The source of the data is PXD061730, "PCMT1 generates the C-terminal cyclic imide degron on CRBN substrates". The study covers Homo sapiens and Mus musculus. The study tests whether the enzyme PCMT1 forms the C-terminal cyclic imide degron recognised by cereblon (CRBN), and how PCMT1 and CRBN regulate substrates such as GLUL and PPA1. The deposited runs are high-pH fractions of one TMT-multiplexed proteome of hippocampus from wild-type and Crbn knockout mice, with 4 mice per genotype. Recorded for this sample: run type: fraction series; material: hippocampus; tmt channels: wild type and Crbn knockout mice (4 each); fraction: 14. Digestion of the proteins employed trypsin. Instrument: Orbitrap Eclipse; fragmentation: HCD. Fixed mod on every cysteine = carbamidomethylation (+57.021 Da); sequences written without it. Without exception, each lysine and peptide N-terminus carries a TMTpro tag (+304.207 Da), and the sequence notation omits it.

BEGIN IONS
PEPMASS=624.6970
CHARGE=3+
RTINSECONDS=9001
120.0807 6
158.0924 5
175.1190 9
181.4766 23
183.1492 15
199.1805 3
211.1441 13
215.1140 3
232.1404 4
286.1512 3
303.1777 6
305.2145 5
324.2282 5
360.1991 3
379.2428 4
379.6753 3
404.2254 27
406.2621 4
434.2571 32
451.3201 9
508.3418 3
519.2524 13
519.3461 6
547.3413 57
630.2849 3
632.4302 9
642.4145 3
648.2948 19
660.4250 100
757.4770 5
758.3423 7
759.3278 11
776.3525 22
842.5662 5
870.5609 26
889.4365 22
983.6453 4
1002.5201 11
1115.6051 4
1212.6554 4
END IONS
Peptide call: ELLPLLLQEDTAGR - very high
Chemical formula: C77[13C]7H143N19[15N]2O26
Error: +0.2 ppm
Intensity explained: 90%
Bonds covered: 13 of 13
Species: Mus musculus
Order not fixed by the main ion series: none
Peak labels: y1 175.1190, y2 232.1404, y3 303.1777, y4 404.2254, y5 519.2524, y6 648.2948, y7 776.3525, y8 889.4365, y9 1002.5201, y10 1115.6051, y11 1212.6554, b1 434.2571, b2 547.3413, b3 660.4250, b4 757.4770, b5 870.5609, b6 983.6453, y1-NH3 158.0924, y2-NH3 215.1140, y3-NH3 286.1512, y6-H2O 630.2849, y7-H2O 758.3423, y7-NH3 759.3278, y7-H2O^2 379.6753, b3-H2O 642.4145, a1 406.2621, a2 519.3461, a3 632.4302, a5 842.5662, int(LP-CO) 183.1492, int(LP) 211.1441, int(LLP) 324.2282, tag ion 305.2145